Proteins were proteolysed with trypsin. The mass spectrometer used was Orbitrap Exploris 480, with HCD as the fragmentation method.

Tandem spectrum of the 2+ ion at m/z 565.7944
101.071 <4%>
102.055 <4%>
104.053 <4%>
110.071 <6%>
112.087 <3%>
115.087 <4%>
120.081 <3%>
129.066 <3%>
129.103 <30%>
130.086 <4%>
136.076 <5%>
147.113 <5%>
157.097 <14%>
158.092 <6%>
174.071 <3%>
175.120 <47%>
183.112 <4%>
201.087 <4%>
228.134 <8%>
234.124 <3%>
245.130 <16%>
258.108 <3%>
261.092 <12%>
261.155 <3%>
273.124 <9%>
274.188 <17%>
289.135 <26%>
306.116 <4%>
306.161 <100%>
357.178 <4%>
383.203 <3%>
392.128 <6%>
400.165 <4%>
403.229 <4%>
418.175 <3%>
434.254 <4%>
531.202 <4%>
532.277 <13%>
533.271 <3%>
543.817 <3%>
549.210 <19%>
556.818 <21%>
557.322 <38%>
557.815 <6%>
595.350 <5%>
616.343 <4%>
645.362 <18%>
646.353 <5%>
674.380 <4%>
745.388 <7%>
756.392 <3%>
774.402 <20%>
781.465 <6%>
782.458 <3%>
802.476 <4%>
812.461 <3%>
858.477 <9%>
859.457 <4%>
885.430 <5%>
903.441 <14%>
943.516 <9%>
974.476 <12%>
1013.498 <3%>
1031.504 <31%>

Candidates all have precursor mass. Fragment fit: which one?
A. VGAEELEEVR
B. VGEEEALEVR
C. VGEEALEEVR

A

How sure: almost certain, 99%
Peak labels: 102.055 [E immonium] | 112.087 [R-NH3 immonium] | 129.103 [a2] | 157.097 [b2] | 158.092 [y1-NH3] | 175.120 [y1] | 228.134 [b3] | 258.108 [int. GAE] | 274.188 [y2] | 357.178 [b4] | 403.229 [y3] | 532.277 [y4] | 645.362 [y5] | 756.392 [y6-H2O] | 774.402 [y6] | 885.430 [y7-H2O] | 903.441 [y7] | 974.476 [y8] | 1013.498 [y9-H2O] | 1031.504 [y9]